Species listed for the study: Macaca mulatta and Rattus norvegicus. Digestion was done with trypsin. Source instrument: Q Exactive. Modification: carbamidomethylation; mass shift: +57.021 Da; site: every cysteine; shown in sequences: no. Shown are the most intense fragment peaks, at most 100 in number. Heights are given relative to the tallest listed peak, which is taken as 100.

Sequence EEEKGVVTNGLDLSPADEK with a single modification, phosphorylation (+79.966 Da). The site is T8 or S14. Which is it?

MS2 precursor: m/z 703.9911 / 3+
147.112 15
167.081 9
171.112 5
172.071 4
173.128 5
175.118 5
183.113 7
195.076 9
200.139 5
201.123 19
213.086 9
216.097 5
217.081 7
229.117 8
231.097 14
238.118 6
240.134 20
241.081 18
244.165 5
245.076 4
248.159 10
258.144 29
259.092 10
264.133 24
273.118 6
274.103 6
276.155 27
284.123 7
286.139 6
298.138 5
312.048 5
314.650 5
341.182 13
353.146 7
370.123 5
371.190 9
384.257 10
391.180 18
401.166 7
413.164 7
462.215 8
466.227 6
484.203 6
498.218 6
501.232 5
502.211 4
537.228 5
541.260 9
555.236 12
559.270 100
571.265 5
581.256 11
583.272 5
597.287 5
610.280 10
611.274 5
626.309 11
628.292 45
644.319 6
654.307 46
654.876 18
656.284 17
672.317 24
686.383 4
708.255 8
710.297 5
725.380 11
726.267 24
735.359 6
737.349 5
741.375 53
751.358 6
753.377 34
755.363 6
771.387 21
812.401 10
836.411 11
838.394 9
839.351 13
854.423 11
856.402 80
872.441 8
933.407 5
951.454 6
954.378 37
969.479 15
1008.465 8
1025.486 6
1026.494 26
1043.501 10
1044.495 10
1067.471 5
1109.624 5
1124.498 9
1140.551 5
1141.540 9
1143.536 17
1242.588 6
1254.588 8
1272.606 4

y6+ at 726.267, y7+ at 839.351 and y8+ at 954.378 will fit S14 but will not fit T8. Site: S14. Peptide: EEEKGVVTNGLDLS(ph)PADEK.

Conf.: 99%
Peaks accounted for: 559.270 -> y5+, 856.402 -> y8-H3PO4+, 741.375 -> y7-H3PO4+, 654.307 -> b6-H2O+, 628.292 -> y6-H3PO4+, 954.378 -> y8+, 753.377 -> b7-H2O+, 258.144 -> y2-H2O+, 276.155 -> y2+, 726.267 -> y6+, 672.317 -> b6+, 771.387 -> b7+, 201.123 -> int. VT, 391.180 -> y3+, 241.081 -> b2-H2O+, 147.112 -> y1+, 969.479 -> y9-H3PO4+, 231.097 -> a2+, 839.351 -> y7+, 555.236 -> b5-H2O+, 854.423 -> b8-H2O+, 1044.495 -> b10+ iso1, 1043.501 -> b10+, 259.092 -> b2+, 384.257 -> int. KGVV, 371.190 -> y7-H3PO4++, 541.260 -> y5-H2O+, 1254.588 -> b12-NH3+, 872.441 -> b8+, 229.117 -> int. LD, 462.215 -> y4+, 708.255 -> y6-H2O+, 413.164 -> int. PADE, 183.113 -> int. VT-H2O, 284.123 -> int. PAD, 217.081 -> int. DE-CO, 286.139 -> int. GLD, 498.218 -> b4-H2O+, 1025.486 -> b10-H2O+, 644.319 -> a6+, 273.118 -> int. TNG, 314.650 -> y6-H3PO4++, 171.112 -> int. GL, 1067.471 -> y9+, 1140.551 -> y11-H3PO4+, 173.128 -> int. VT-CO, 370.123 -> b3-H2O+, 216.097 -> int. TN, 172.071 -> int. NG, 245.076 -> int. DE